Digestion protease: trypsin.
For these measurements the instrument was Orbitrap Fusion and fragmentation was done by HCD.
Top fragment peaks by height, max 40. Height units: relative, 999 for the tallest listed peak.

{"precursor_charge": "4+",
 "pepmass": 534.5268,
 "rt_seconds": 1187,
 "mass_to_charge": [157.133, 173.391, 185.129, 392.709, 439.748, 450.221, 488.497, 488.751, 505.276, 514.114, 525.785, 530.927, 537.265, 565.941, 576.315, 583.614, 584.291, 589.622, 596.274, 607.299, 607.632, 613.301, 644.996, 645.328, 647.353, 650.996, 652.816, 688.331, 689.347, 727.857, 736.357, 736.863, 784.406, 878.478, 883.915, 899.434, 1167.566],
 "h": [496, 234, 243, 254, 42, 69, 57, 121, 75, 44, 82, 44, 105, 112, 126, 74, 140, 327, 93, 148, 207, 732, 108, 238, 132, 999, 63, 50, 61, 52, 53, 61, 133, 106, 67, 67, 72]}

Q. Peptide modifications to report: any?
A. Yes, record deamidation on N13.

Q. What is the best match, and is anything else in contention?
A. AIIAASHDTDKIN(+0.98)HAASTAAR - almost certain

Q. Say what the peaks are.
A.
a2	157.133
b2	185.129
y8 2+	392.709
y9 2+	450.221
y19 4+	488.497
y19 4+ isotope	488.751
y5	505.276
y16 3+	565.941
y6	576.315
y17 3+	589.622
y18 3+	613.301
y7	647.353
y19 3+	650.996
y14-NH3 2+	727.857
y14 2+	736.357
y14 2+ isotope	736.863
y8	784.406
y17 2+	883.915
y9	899.434